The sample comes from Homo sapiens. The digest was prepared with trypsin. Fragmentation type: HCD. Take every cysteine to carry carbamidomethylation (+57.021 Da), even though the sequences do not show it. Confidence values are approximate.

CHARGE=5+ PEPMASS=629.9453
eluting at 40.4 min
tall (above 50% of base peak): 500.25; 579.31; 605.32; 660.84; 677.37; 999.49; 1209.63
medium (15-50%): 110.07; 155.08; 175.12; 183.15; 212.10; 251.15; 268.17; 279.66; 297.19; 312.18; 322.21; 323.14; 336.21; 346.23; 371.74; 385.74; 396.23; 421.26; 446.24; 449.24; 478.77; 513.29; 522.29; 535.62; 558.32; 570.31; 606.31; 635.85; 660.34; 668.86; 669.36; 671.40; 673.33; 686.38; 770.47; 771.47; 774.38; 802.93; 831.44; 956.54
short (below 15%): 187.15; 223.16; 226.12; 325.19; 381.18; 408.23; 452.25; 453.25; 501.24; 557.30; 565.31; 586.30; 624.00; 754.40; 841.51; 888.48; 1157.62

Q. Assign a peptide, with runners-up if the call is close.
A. HLLHGLVADSNLTLGPGLQPLPQTSHHHR, probability 99%

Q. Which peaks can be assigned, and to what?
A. 110.07 imm(H), 155.08 internal-GP, 175.12 y1+, 212.10 internal-GPG, 223.16 a2+, 226.12 internal-QP, 251.15 b2+, 268.17 internal-LGP, 279.66 b5++, 312.18 y2+, 325.19 internal-LGPG, 336.21 b6++, 346.23 b3-H2O+, 385.74 b7++, 396.23 internal-PGLQ, 421.26 b8++, 449.24 y3+, 478.77 b9++, 500.25 y8++, 513.29 b10-H2O++, 522.29 b10++, 535.62 y14+++, 557.30 y26^5, 558.32 b5+, 570.31 b11-H2O++, 579.31 b11++, 586.30 y4+, 605.32 y10++, 635.85 b12++, 660.34 y11-H2O++, 660.84 y11-NH3++, 671.40 b6+, 677.37 b13-H2O++, 686.38 b13++, 754.40 y13++, 770.47 b7+, 774.38 y6+, 802.93 y14++, 831.44 y15++, 841.51 b8+, 956.54 b9+, 999.49 y8+, 1157.62 b11+, 1209.63 y10+